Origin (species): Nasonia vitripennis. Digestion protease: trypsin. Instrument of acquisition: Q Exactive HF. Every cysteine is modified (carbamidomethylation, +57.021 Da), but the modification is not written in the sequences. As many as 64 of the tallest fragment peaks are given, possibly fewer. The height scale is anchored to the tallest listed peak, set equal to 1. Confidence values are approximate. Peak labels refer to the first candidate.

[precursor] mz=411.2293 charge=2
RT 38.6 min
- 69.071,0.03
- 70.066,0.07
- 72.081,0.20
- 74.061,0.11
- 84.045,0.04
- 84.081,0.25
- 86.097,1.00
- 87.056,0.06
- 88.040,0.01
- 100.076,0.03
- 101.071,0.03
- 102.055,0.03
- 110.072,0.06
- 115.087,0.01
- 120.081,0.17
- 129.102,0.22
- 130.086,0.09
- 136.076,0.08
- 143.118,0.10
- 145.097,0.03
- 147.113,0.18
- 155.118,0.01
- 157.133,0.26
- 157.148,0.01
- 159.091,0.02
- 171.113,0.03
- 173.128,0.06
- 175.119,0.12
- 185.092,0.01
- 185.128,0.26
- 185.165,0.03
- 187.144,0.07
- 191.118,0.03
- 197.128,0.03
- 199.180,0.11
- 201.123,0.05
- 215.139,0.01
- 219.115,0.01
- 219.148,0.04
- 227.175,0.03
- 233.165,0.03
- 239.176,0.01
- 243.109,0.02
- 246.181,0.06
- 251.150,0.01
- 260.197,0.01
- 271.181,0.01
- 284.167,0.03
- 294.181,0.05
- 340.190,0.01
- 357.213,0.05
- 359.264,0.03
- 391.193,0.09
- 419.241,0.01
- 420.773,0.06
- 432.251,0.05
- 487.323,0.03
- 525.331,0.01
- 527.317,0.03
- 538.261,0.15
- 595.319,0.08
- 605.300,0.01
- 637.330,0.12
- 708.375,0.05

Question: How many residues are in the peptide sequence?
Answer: Length: 7 residues.

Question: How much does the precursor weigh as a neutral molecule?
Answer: 820.444 Da [(m/z − 1.00728) × 2].

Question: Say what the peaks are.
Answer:
72.081 imm(V)
84.045 imm(E-H2O)
86.097 imm(L/I)
102.055 imm(E)
120.081 imm(F)
143.118 internal-AV-CO
157.133 a(2)
171.113 internal-AV
175.119 y(1)
185.128 b(2)
391.193 y(3)
538.261 y(4)
637.330 y(5)

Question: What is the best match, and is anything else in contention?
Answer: IAVFSER
ID confidence: 99%
Likely also present: KLDLGTNGAIVK, 3+, precursor 410.25. Ions: y(1) 147.113, y(2) 246.181, b(3) 357.213, y(3) 359.264, y(5) 487.323, b(5) 527.317